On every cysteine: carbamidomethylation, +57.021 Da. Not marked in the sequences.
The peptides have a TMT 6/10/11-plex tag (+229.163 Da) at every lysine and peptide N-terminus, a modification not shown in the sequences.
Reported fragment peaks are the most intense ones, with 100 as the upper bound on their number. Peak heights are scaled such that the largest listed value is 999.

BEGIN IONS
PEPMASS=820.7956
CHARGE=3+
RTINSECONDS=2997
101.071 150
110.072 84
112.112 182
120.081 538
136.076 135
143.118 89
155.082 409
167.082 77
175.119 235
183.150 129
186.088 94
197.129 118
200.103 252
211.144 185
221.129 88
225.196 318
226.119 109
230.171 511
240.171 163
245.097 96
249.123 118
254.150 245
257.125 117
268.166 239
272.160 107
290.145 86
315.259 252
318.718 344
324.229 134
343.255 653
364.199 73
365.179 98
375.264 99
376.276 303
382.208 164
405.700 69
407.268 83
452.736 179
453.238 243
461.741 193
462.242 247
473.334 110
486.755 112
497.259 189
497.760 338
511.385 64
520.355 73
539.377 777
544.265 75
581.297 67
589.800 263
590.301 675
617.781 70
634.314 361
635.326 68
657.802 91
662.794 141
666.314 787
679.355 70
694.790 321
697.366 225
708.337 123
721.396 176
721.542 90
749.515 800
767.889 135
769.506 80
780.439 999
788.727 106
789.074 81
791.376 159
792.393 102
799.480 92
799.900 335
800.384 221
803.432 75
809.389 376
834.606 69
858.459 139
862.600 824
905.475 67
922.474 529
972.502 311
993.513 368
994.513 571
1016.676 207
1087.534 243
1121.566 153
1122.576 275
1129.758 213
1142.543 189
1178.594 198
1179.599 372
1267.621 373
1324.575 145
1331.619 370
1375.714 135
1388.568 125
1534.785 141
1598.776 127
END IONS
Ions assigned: 110.07 (imm(H)) | 136.08 (imm(Y)) | 175.12 (y1) | 230.17 (tag ion) | 268.17 (internal LPG) | 315.26 (a1) | 324.23 (internal PIL) | 343.26 (b1) | 407.27 (internal PVPI) | 486.76 (y8^2+) | 511.39 (a3) | 520.36 (internal PVPIL) | 539.38 (b3) | 544.27 (y9^2+) | 617.78 (y10^2+) | 634.31 (y11-64^2+) | 657.80 (y11-17^2+) | 666.31 (y11^2+) | 721.40 (y6) | 749.52 (b5) | 767.89 (y14-64^2+) | 791.38 (y14-17^2+) | 799.90 (y14^2+) | 834.61 (a6) | 858.46 (y7) | 862.60 (b6) | 972.50 (y8) | 1016.68 (b8) | 1087.53 (y9) | 1129.76 (b9) | 1267.62 (y11-64) | 1331.62 (y11) | 1534.79 (y14-64) | 1598.78 (y14)
Leading candidate: IPVPILPGLPM(+15.99)N(+0.98)NHGNYIVR
Probability correct: 85%
Competing matches: IPVPILPGLP(+15.99)MN(+0.98)NHGNYIVR 15%
Molecular formula: C110[13C]4H183N28[15N]O29S
Calculated mass: 2459.3562 Da
Matched intensity: 41%
Cleavages seen: 12 of 19
Protein: Electron transfer flavoprotein-ubiquinone oxidoreductase, mitochondrial (Etfdh, Q6UPE1)
Taxon: Rattus norvegicus
Residues the ladder does not order: P2-V3, P4-I5, P7-G8, G15-V19

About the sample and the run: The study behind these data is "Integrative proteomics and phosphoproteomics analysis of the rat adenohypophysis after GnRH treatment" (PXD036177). Organism(s): Rattus norvegicus. Experimental condition: material: adenohypophysis; multiplexed conditions: negative control and GnRH (gonadorelin) treated. Proteins were subjected to digestion with trypsin. These are HCD spectra acquired on Q Exactive HF.